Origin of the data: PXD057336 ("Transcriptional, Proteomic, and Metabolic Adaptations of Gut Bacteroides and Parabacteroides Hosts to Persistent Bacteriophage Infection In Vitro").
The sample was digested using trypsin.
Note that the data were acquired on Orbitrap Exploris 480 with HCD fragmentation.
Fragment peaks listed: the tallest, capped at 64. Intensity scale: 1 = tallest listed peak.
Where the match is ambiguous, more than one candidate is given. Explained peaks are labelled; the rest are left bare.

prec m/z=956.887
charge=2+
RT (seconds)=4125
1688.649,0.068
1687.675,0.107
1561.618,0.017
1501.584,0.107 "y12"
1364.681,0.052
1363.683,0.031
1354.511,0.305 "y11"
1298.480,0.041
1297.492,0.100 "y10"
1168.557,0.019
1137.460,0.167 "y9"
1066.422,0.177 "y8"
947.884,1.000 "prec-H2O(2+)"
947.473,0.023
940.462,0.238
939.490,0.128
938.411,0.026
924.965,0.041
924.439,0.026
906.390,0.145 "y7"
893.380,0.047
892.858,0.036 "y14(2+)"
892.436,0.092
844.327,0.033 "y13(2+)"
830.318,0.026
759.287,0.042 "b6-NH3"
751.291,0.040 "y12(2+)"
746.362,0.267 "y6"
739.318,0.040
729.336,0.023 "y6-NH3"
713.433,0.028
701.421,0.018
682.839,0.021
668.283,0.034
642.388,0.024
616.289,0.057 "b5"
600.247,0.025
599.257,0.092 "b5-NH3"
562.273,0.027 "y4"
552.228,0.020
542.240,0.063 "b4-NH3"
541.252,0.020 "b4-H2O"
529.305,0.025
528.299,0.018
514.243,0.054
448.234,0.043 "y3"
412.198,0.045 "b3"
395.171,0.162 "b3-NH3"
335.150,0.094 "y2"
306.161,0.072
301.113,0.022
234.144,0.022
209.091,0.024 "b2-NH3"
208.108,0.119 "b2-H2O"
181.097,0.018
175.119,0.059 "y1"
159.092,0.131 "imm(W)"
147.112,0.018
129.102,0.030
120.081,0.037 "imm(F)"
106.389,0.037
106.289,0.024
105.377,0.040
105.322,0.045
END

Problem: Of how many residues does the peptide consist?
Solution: Length: 15 residues.

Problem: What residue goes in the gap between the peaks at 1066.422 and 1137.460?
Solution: gap=71.038; residue=alanine (A); residue mass=71.037

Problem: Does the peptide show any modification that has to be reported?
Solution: Yes, modified as follows: carbamidomethylation on C6, carbamidomethylation on C8, carbamidomethylation on C9 and carbamidomethylation on C14.

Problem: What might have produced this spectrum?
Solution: QPWFGC[Carbamidomethyl]AC[Carbamidomethyl]C[Carbamidomethyl]PSNIC[Carbamidomethyl]R [99%]